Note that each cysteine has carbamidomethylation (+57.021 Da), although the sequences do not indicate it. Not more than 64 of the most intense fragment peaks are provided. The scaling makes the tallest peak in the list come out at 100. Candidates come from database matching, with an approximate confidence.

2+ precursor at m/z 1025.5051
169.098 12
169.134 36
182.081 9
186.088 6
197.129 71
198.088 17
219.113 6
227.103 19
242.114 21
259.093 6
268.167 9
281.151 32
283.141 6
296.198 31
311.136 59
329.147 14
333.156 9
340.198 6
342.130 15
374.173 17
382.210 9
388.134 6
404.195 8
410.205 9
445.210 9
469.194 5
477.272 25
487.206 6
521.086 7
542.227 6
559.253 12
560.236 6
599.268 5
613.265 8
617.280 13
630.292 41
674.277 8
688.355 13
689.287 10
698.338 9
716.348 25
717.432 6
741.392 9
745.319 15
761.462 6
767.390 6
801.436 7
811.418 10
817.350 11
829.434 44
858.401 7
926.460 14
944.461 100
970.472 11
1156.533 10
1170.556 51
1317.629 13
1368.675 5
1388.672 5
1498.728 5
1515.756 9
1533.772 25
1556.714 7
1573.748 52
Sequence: KTEEEVIDPEFANAPVVY
Conf.: confident
Chemical formula: C93H140N20O32
Explained intensity: 56%
Backbone bonds with an ion: 10 of 17
Source protein: Ribonuclease H1 (rnh-1.0, Q86MG7)
Residues whose order the peaks leave open: K1-E5, P9-E10, N13-A14, P15-V16
Matched peaks: 944.461 b8; 1573.748 b14; 1170.556 b10; 829.434 b7; 630.292 internal PEFANA; 281.151 y2; 296.198 internal PVV; 716.348 b6; 477.272 y4; 374.173 internal PEF; 342.130 internal DPE; 617.280 b5; 1317.629 b11; 688.355 a6; 559.253 internal PEFAN; 811.418 b7-H2O; 268.167 internal APV; 182.081 y1; 445.210 internal PEFA; 698.338 b6-H2O; 382.210 internal NAPV; 333.156 internal FAN; 404.195 internal FANA; 801.436 a7; 1556.714 b14-NH3; 487.206 internal EEEV; 283.141 internal NAP; 388.134 internal EEE; 599.268 b5-H2O; 1388.672 b12

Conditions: Organism(s): Caenorhabditis elegans. Sample details: strain: syp-4::ha(ie29); gfp::cosa-1(meIs8); genotype: HA-tagged SYP-4, GFP-tagged COSA-1; material: meiotic nuclei from germline; time: young adult (48 hours after L1); medium: peptone-enriched nematode growth medium with E. coli OP50; treatment: bait: anti-HA antibody (SYP-4::HA); extract: anti-HA immunoprecipitation, in-gel digestion. Digestion was done with chymotrypsin.